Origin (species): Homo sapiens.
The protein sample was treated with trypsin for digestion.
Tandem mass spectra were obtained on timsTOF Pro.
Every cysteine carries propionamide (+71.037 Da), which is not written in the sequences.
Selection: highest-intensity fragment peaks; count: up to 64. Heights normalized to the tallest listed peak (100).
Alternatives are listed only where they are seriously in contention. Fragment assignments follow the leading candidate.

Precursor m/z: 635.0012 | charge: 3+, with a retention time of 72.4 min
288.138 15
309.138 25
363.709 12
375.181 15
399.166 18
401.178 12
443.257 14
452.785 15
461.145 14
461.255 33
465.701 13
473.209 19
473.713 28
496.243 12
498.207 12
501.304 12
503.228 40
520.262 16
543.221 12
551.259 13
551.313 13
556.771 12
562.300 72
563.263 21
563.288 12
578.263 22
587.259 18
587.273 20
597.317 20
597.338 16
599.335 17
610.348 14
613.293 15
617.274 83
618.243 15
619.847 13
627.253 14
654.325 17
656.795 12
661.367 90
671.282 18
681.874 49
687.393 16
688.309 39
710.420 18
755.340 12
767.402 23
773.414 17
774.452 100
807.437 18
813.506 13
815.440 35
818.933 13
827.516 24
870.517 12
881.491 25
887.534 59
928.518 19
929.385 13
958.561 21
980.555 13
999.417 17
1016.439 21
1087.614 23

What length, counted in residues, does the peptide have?
16 residues long.

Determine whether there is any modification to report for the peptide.
The answer is no.

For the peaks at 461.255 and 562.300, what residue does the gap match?
Between the peaks lies a gap of 101.045, matching threonine (T), for which the residue mass is 101.048.

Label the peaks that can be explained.
461.255 -> y3 +WQK; 562.300 -> y4 +T; 661.367 -> y5 +V; 774.452 -> y6 +I; 887.534 -> y7 +L; 1087.614 -> y9 +EA; 503.228 -> b4; 617.274 -> b5 +N; 688.309 -> b6 +A; 1016.439 -> b9 +QEA; 599.335 -> y10-H2O^2; 671.282 -> b6-NH3; 999.417 -> b9-NH3

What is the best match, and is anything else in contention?
CSLQNAQEALIVTWQK 0.99

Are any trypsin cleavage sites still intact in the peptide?
No site was missed.